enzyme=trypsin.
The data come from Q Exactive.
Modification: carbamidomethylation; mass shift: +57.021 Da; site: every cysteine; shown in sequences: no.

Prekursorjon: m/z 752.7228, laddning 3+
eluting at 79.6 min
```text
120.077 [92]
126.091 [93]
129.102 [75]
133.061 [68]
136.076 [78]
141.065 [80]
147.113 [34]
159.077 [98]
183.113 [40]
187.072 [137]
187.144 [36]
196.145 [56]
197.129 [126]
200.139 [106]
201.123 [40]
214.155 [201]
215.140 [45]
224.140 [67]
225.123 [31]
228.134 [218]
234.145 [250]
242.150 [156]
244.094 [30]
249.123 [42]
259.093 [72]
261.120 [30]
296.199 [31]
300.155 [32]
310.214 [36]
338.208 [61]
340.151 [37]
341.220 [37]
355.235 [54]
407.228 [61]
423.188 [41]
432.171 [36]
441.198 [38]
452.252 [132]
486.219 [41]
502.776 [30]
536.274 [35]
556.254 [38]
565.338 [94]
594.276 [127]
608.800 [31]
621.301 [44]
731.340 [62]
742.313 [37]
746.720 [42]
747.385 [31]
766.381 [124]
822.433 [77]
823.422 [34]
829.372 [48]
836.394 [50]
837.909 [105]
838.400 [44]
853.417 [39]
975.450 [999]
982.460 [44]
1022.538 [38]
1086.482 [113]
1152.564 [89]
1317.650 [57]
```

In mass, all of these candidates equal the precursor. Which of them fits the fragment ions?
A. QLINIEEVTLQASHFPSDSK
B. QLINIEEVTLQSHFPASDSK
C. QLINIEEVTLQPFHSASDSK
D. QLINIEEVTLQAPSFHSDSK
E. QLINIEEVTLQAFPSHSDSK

Option C: QLINIEEVTLQPFHSASDSK. Matched b and y ions per candidate: 8 for A, 8 for B, 10 for C, 8 for D and 8 for E.

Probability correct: 99%
Annotation: 129.102 (y1-H2O), 141.065 (int SA-H2O), 147.113 (y1), 159.077 (int SA), 183.113 (int VT-H2O), 187.144 (int TL-CO), 197.129 (int TL-H2O), 200.139 (int IN-CO), 201.123 (int VT), 214.155 (a2), 215.140 (int TL), 224.140 (b2-H2O), 225.123 (b2-NH3), 228.134 (int IN), 234.145 (y2), 242.150 (b2), 259.093 (int EE), 338.208 (b3-NH3), 341.220 (int LIN), 355.235 (b3), 452.252 (b4-NH3), 486.219 (int NIEE), 565.338 (b5-NH3), 594.276 (y6), 608.800 (y11 2+), 731.340 (y7), 746.720 (precursor-H2O 3+), 822.433 (b7-H2O), 823.422 (b7-NH3), 829.372 (y15-NH3 2+), 837.909 (y15 2+), 975.450 (y9), 1022.538 (b9-H2O), 1086.482 (y10-NH3), 1317.650 (y12)